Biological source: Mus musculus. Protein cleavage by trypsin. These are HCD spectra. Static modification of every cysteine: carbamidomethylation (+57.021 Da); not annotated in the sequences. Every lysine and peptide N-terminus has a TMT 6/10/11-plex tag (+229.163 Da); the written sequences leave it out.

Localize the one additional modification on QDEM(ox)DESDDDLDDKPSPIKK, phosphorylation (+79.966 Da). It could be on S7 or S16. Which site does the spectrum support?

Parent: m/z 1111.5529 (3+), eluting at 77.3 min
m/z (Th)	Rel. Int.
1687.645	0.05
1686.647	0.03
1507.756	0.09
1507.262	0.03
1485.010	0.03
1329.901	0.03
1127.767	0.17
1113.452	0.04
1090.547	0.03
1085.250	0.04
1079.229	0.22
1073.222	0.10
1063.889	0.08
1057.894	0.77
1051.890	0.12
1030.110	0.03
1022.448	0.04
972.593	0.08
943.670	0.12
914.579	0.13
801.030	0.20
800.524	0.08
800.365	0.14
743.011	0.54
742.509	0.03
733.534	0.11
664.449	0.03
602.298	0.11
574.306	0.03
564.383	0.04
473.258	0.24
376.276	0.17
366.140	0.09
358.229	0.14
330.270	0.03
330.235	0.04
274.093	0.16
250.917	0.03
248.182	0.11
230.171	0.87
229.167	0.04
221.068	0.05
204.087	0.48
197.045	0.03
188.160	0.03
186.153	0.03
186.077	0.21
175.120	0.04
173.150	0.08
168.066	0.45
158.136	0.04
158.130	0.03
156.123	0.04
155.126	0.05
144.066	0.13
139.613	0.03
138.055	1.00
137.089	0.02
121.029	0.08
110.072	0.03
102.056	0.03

The site of modification is S7; the peptide is QDEM(ox)DES(ph)DDDLDDKPSPIKK. y(7)²⁺ at 743.011, y(10)²⁺ at 914.579 and y(6) at 1127.767 will fit S7 but will not fit S16.

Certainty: very strong
Fragment assignments: tag ion at 230.171, y(7)²⁺ at 743.011, b(2) at 473.258, y(6) at 1127.767, y(1) at 376.276, b(1) at 358.229, b(5)-CH4SO at 800.365, y(10)²⁺ at 914.579, y(4) at 943.670, y(2) at 733.534, b(3) at 602.298, y(8)²⁺ at 800.524, y(6)²⁺ at 564.383, a(1) at 330.235, a(3) at 574.306, y(7) at 1485.010, Imm-E at 102.056